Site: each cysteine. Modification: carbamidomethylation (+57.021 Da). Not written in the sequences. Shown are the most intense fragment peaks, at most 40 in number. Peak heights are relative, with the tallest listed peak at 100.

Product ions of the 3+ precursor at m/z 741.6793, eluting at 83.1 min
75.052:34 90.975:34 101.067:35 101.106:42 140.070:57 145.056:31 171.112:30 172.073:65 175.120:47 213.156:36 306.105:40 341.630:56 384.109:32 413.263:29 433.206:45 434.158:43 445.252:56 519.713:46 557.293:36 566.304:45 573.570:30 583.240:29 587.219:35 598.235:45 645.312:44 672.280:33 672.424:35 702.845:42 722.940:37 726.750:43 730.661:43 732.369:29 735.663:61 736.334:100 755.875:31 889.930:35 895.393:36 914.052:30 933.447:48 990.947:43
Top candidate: GNADSGVDLAVQASDNLLAAQR + a calcium ion in place of two protons (+37.947 Da) (site open)
Match confidence: 35%
Marked peaks: y1+ (175.12), y4+ (445.25), y17++ (889.93), y18++ (933.45), b2+ (172.07), b7-H2O+ (583.24)

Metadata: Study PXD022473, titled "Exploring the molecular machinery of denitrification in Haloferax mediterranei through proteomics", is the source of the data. Species: Haloferax mediterranei ATCC 33500. Sample details: strain: R-4 (ATCC 33500); material: membrane fraction (detergent micelles); genotype: wild type; treatment: anaerobic with 50 mM nitrate (denitrifying); time: 6 days anaerobic incubation; medium: 20% salt water with 0.5% yeast extract; extract: Triton X-100 solubilised membrane proteins; method: reversed-phase peptide LC, positive ESI QTOF, Auto MS/MS. Enzyme used for proteolysis: trypsin. Ions fragmented via CID.